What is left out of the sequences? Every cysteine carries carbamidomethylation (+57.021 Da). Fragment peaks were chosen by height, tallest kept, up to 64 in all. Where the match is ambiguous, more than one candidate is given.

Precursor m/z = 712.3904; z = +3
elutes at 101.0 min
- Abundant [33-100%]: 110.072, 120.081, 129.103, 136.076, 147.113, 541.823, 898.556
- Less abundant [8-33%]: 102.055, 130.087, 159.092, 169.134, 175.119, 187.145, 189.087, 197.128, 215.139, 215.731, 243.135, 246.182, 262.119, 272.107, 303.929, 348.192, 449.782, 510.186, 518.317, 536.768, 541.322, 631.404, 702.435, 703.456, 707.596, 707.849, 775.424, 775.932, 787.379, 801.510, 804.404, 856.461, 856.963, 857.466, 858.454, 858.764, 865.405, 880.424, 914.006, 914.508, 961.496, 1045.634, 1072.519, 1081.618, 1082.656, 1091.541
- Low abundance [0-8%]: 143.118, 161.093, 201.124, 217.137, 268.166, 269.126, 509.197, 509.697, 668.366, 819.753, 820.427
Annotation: 175.119 is y1 +R, 518.317 is y4 +VML, 631.404 is y5 +I, 702.435 is y6 +A, 801.510 is y7 +V, 898.556 is y8 +P, 449.782 is y8(2+), 1045.634 is y9 +F, 189.087 is b2 +TS, 804.404 is b8, 914.508 is y17-18(2+), 787.379 is b8-17, 1072.519 is b11-18, 536.768 is b11-18(2+), 161.093 is a2, 268.166 is int(PVA), 102.055 is immonium E, 120.081 is immonium F
Putative peptide: TSTGKETVNATFPVAIVMLR
Probability: 0.90
Formula: C94H159N25O29S | Theoretical neutral mass: 2134.1456 Da | Precursor mass error: +1.8 ppm | Explained intensity: 34% | Cleavages seen: 9 of 19 | Observed mass: 2134.149 Da | Order not shown by the fragments: T1-S2, T3-V8, N9-T11, V17-L19

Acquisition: Material from Mus musculus was analysed. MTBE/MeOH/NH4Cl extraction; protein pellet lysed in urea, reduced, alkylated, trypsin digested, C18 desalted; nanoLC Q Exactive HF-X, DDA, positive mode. Sample conditions: genotype: wild type; health: healthy. The protease here was trypsin. Setup: Q Exactive HF-X, HCD.